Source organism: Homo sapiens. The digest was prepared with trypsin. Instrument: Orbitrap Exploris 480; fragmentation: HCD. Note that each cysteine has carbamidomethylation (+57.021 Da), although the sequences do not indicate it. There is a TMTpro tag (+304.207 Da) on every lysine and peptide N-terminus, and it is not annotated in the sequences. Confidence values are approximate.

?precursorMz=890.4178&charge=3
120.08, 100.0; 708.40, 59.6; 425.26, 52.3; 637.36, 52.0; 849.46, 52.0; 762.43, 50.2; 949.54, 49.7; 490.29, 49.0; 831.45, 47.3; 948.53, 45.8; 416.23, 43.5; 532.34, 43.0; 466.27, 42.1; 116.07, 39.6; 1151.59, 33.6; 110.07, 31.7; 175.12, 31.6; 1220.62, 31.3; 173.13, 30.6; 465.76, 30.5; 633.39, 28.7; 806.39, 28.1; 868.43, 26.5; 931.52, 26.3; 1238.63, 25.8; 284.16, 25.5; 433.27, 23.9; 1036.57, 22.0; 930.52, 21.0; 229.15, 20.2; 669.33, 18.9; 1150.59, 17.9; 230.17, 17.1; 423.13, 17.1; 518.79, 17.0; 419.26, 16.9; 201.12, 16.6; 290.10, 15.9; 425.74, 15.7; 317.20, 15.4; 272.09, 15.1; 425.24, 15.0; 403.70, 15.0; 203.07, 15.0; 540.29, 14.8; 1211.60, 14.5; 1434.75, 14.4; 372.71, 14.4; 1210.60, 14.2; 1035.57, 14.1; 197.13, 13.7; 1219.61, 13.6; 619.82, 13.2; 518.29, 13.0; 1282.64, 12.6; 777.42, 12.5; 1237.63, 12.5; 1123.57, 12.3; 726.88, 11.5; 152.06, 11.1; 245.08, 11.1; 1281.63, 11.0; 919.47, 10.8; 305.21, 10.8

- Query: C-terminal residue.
  Arginine, R.

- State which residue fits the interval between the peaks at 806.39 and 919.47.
  A gap of 113.08 fits leucine or isoleucine (L/I), residue mass 113.08.

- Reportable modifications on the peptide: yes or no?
  No reportable modification.

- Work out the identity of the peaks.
  - y1, 175.12
- y3, 425.26
- y4, 540.29
- y5, 669.33
- y6, 806.39
- y6++, 403.70
- y7, 919.47
- y9, 1123.57
- y10, 1210.60
- y11, 1281.63
- b1, 419.26
- b2, 490.29
- b3, 637.36
- b4, 708.40
- b5, 868.43
- int(CFD), 423.13
- imm H, 110.07
- imm F, 120.08
- intact tag, 305.21
- y10 13C, 1211.60
- y11 13C, 1282.64

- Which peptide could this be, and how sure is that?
  NAFACFDEEASGFIHEDHLR - confident, 99%
Probably co-isolated: QVTESVSDSITVLP/2 at m/z 889.99, with y1 116.07, y2 229.15, b2 532.34, b3 633.39, b4 762.43, b5 849.46, b6 948.53, b7 1035.57, b8 1150.59, b9 1237.63